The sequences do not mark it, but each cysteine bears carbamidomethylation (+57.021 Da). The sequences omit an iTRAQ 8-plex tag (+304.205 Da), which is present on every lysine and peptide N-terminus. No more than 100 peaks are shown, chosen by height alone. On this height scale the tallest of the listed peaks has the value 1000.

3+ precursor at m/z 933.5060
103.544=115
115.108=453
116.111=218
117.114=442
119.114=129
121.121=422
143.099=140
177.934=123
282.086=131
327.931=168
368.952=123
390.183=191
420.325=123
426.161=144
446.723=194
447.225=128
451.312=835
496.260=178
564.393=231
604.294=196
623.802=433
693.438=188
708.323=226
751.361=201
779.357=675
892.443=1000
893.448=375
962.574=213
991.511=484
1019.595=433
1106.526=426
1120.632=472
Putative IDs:
1. GGCEAIVDTGTSLITGPATEIK	99%
Elemental formula: C106[13C]14H204N30[15N]2O41S
Calculated monoisotopic mass: 2797.4993 Da
Precursor error: -1.1 ppm
Backbone bonds with an ion: 11 of 21
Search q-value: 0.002
Precursor neutral mass: 2797.496 Da
Residues the ladder does not order: G1-E4, T9-I14, P17-T19
Peak annotations: 115.108 = reporter, 116.111 = reporter, 117.114 = reporter, 119.114 = reporter, 121.121 = reporter, 451.312 = y1, 564.393 = y2, 693.438 = y3, 708.323 = b4, 751.361 = a5, 779.357 = b5, 892.443 = b6, 893.448 = b6 iso1, 962.574 = y6, 991.511 = b7, 1019.595 = y7, 1106.526 = b8, 1120.632 = y8

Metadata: Digestion protease: trypsin. The measurements were made on Q Exactive.